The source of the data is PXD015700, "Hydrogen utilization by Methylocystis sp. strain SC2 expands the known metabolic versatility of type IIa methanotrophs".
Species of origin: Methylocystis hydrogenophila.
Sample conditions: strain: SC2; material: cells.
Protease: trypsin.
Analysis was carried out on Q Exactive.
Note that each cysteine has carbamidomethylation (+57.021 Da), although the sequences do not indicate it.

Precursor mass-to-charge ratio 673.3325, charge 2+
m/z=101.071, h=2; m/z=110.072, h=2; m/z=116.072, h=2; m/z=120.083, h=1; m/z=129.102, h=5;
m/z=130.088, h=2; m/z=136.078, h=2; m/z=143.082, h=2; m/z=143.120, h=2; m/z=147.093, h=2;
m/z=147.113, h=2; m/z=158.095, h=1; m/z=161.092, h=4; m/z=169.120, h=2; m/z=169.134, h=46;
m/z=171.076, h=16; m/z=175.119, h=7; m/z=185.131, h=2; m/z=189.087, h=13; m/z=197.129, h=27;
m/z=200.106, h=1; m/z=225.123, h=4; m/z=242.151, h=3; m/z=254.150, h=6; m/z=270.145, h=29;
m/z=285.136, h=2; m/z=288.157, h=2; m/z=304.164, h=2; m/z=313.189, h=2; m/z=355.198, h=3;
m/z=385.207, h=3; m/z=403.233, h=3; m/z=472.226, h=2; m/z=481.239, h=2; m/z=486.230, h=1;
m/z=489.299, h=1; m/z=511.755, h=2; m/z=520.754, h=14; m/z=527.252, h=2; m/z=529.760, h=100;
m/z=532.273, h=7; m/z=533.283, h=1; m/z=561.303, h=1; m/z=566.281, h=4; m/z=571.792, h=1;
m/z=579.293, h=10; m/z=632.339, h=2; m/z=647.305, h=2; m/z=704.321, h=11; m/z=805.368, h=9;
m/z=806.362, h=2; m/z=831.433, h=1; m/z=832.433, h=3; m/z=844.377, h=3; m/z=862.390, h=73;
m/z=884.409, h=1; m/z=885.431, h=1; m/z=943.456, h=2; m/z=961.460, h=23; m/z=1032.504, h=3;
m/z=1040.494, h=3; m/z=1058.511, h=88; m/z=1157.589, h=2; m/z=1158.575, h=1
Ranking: {"STVPVGTGDEVER": "99%"}
Elemental formula: C55H92N16O23; Theoretical neutral mass: 1344.6521 Da; Mass error: -1.2 ppm; Share of listed intensity explained: 88%; Backbone bonds with an ion: 11 of 12; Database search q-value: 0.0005
What each peak is:
  175.12 y1
  304.16 y2
  403.23 y3
  532.27 y4
  647.31 y5
  704.32 y6
  805.37 y7
  862.39 y8
  961.46 y9
  1058.51 y10
  529.76 y10(2+)
  1157.59 y11
  579.29 y11(2+)
  189.09 b2
  288.16 b3
  385.21 b4
  158.10 y1-NH3
  844.38 y8-H2O
  943.46 y9-H2O
  472.23 y9-H2O(2+)
  1040.49 y10-H2O
  520.75 y10-H2O(2+)
  171.08 b2-H2O
  270.15 b3-H2O
  161.09 a2
  169.13 int(VP-CO)
  197.13 int(VP)
  254.15 int(PVG)
  355.20 int(PVGT)